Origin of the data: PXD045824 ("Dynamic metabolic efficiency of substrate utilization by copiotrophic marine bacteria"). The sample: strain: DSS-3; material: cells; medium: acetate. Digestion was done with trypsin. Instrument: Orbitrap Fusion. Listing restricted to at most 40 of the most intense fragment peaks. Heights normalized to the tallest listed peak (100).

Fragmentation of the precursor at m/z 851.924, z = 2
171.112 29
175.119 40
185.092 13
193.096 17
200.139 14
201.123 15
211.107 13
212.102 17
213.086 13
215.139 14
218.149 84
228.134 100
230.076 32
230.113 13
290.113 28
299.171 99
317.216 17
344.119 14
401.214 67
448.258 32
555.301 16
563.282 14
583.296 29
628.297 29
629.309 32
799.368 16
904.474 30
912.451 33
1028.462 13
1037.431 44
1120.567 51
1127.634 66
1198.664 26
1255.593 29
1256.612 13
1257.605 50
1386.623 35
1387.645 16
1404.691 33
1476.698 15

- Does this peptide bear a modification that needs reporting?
  No reportable modification.

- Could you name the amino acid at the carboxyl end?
  K (lysine).

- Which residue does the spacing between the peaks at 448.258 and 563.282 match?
  The gap comes to 115.024. The residue that fits is aspartate (D), residue mass 115.027.

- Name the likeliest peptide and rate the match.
  VQAFHSELIDDMVAK
Confidence: 99%

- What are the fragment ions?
  b2 228.13, b3 299.17, y2 218.15, y10 1120.57, y11 1257.61, b12 1386.62, y12 1404.69, b8 912.45, y11²⁺ 629.31, y4 448.26, y8 904.47, b11 1255.59, internal VA 171.11, b11²⁺ 628.30, b5 583.30, y3 317.22, y12-NH3 1387.65, b7 799.37, a5 555.30, y2-NH3 201.12, a2 200.14, y5 563.28, b2-NH3 211.11

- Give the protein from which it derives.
  Histone deacetylase family protein (SPO3195, Q5LNK8, Ruegeria pomeroyi), residues 348 to 362.